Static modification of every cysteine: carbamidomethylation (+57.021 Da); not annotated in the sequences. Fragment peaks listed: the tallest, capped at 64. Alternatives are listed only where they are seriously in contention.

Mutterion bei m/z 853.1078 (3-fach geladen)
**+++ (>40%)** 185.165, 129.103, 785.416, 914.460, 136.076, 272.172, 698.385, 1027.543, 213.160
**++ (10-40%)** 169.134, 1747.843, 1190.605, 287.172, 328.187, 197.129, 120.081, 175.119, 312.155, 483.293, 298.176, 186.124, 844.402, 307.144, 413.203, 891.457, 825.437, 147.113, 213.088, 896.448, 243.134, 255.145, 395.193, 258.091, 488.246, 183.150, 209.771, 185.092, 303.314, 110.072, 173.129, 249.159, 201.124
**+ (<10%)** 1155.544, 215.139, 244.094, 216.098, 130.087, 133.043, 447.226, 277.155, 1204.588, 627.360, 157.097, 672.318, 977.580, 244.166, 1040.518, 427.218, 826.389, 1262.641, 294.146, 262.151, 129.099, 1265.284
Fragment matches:
175.119 → y1 +R
272.172 → y2 +P
488.246 → y4 +SE
698.385 → y6 +PL
785.416 → y7 +S
914.460 → y8 +E
1027.543 → y9 +L
1190.605 → y10 +Y
1747.843 → y16
213.160 → b2 +VI
328.187 → b3 +D
255.145 → y2-NH3
896.448 → y8-H2O
185.165 → a2
157.097 → int SP-CO
169.134 → int PV-CO
173.129 → int VT-CO
185.092 → int SP
186.124 → int GK
197.129 → int PV
201.124 → int VT
213.088 → int DP
215.139 → int LE-CO
243.134 → int LE
249.159 → int YL-CO
258.091 → int PC
277.155 → int YL
287.172 → int TGK
298.176 → int PVT
312.155 → int DPV
413.203 → int DPVT
427.218 → int LESP
483.293 → int PVTGK
133.043 → imm(C(cam))
136.076 → imm(Y)
Potential peptides:
1. VIDPVTGKPCAGTAYLESPLSEPR [90%]
Elemental formula: C112H181N29O37S
Monoisotopic mass: 2556.2894 Da
Error: +4.8 ppm
Intensity explained: 72%
Backbone bonds with an ion: 11 of 23
From protein: Small ribosomal subunit protein uS17m (Mrps17, Q9CQE3)
Protein's organism: Mus musculus
Order taken from the database: V1-I2, P4-K8, P9-A14, P19-L20, S21-E22

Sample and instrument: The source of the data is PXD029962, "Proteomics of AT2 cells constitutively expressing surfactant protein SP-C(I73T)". The specimen is from Mus musculus. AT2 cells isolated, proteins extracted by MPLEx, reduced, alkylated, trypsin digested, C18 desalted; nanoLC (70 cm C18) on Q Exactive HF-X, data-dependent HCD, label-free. The sample: strain: C57BL/6J; material: isolated lung alveolar type 2 cells; genotype: wild type (WT/CreERT). Protease for the digest: trypsin. Fragmentation method: HCD.